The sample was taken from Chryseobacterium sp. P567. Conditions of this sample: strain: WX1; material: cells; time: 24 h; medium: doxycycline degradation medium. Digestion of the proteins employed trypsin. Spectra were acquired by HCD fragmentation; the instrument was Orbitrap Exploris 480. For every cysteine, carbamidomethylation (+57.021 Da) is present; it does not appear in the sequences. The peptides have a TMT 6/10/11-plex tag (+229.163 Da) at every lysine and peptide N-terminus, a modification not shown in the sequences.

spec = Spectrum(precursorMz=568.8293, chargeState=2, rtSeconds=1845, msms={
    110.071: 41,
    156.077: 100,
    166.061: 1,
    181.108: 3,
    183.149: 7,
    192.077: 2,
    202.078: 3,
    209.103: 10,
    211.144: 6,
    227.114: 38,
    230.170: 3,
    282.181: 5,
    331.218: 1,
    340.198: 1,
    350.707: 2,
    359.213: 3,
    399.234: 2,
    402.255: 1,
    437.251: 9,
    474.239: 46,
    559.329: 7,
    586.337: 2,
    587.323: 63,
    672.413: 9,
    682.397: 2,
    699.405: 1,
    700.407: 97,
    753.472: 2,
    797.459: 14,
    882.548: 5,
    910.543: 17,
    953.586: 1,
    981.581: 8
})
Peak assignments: 156.077: y1+, 700.407: b4+, 587.323: b3+, 474.239: b2+, 110.071: imm(H), 227.114: y2+, 910.543: b6+, 797.459: b5+, 209.103: y2-H2O+, 437.251: y4+, 672.413: a4+, 981.581: b7+, 183.149: int. IP-CO, 559.329: a3+, 211.144: int. IP, 882.548: a6+, 282.181: int. PIA, 359.213: b1+, 230.170: whole tag, 682.397: b4-H2O+, 331.218: a1+, 953.586: a7+, 340.198: y3+
Peptide: EDIIPIAH
Reliability: 65%
Also possible: EDILPIAH [35%]
Mass alone cannot separate the I and L versions.
Measured neutral mass: 1135.644 Da